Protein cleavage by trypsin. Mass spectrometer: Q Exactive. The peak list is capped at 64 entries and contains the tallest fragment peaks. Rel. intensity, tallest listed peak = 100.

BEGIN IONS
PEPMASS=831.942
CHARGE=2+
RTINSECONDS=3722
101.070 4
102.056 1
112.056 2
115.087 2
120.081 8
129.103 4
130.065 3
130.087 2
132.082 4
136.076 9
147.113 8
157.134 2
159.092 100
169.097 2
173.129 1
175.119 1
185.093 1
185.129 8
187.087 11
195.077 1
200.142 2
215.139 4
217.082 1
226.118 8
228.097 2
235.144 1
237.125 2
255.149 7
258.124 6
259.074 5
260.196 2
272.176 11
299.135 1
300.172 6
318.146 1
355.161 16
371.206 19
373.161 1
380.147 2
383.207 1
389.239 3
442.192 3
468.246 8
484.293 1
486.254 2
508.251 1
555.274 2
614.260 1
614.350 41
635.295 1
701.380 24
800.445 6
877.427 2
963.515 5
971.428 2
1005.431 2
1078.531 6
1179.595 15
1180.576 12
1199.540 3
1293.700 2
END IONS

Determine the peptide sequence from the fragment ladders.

A neutral mass of 1661.869 Da follows from the precursor at m/z 831.942 with charge 2+.

y fragments, read from the C-terminus, starting with one water and one proton (19.018):
y1 147.113: +128.095 = K
y2 260.196: +113.083 = L/I
y3 389.239: +129.043 = E
y5 614.350: +225.111 = a gap (could be P + Q, in either order)
y6 701.380: +87.030 = S
y7 800.445: +99.065 = V
y8 963.515: +163.070 = Y
y9 1078.531: +115.016 = D
y10 1179.595: +101.064 = T
Last y ion to whole peptide (MH+): 483.28 = residues not identified by this step

b ladder (N-terminus first), start = proton (1.007):
b2 185.129: +184.122 = a gap (could be A + L/I, in either order)
b3 371.206: +186.077 = W
b4 484.293: +113.087 = L/I

These singly charged ions give only part of the sequence: {184.122}WLTDYVS{225.111}ELK. Mass does not tell L from I, so L stands for either.

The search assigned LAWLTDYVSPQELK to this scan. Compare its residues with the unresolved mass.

LA weighs 184.121, for the gap of 184.122.
PQ weighs 225.111, for the gap of 225.111.
The peptide's calculated mass is 1661.866 Da.

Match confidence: almost certain
Labelled peaks: 101.07 immonium Q; 102.06 immonium E; 129.10 y1-H2O; 130.09 y1-NH3; 136.08 immonium Y; 147.11 y1; 157.13 a2; 159.09 immonium W; 185.09 internal SP; 185.13 b2; 215.14 internal LT; 217.08 internal TD; 226.12 internal PQ; 258.12 internal AW; 260.20 y2; 272.18 internal WL-CO; 300.17 internal WL; 355.16 internal PQE; 371.21 b3; 380.15 internal TDY; 389.24 y3; 442.19 internal SPQE; 468.25 internal PQEL; 484.29 b4; 614.35 y5; 701.38 y6; 800.45 y7; 963.52 y8; 1078.53 y9; 1179.60 y10